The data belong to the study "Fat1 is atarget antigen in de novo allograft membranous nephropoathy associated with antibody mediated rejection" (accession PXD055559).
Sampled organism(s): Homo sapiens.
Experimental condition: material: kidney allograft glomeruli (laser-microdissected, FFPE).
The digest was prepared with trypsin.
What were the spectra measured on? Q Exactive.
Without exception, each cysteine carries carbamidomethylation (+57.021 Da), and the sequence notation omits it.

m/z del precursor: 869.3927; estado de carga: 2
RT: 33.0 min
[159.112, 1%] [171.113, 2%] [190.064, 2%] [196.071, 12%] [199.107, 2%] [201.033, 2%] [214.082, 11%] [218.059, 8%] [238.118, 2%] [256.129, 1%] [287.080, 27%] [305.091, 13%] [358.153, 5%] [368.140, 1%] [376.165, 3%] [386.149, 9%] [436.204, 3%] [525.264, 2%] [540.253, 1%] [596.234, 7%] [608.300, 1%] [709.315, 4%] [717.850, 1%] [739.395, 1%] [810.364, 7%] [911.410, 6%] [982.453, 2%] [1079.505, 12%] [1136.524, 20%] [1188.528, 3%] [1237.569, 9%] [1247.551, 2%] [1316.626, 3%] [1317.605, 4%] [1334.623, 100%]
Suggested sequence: GCSVPTGPATTICSSDK (99%)
Calculated mass: 1736.7709 Da | Error: -0.1 ppm | Intensity explained: 84% | Cleavages seen: 12 of 16 | From protein: Keratin-associated protein 3-3 (KRTAP3-3, Q9BYR6) | Protein positions: 8-24 | Organism: Homo sapiens | Neutral mass: 1736.771 Da
Peak assignments: 1334.623 is y13, 287.080 is b3-H2O, 1136.524 is y11, 305.091 is b3, 1079.505 is y10, 1237.569 is y12, 386.149 is b4-H2O, 218.059 is b2, 596.234 is y5, 810.364 is y7, 911.410 is y8, 709.315 is y6, 1317.605 is y13-NH3, 436.204 is y4, 982.453 is y9, 171.113 is internal PT-CO, 199.107 is internal PT, 190.064 is a2, 238.118 is internal PTG-H2O, 525.264 is internal PTGPAT, 256.129 is internal PTG, 540.253 is y10++